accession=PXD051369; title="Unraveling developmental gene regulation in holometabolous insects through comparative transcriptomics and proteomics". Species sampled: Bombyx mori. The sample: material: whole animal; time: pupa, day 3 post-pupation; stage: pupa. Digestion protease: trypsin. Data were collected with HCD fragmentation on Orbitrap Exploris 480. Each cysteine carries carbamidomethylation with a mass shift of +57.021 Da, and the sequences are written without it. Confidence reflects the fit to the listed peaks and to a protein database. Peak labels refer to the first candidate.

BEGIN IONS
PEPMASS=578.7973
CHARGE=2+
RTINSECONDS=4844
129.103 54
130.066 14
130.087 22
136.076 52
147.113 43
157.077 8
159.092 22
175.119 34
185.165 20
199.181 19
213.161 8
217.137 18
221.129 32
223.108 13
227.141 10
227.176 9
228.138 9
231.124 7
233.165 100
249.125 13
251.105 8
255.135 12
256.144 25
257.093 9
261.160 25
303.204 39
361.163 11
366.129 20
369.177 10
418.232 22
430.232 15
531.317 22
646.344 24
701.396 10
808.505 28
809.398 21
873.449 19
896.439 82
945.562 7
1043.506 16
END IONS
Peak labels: [(147.11, "y1"), (303.20, "y3"), (418.23, "y4"), (531.32, "y5"), (646.34, "y6"), (809.40, "y7"), (896.44, "y8"), (1043.51, "y9"), (261.16, "b2"), (129.10, "y1-18"), (130.09, "y1-17"), (233.17, "a2"), (223.11, "int(SY-28)"), (251.11, "int(SY)"), (366.13, "int(SYD)"), (136.08, "immonium Y")]
First choice: LFSYDIDGVK 0.99
PTMs: none
Elemental formula: C54H81N11O17
Calculated monoisotopic mass: 1155.5812 Da
Error: -1.0 ppm
Explained intensity: 60%
Cleavages seen: 8 of 9
Precursor neutral mass: 1155.580 Da
Order not shown by the fragments: G8-V9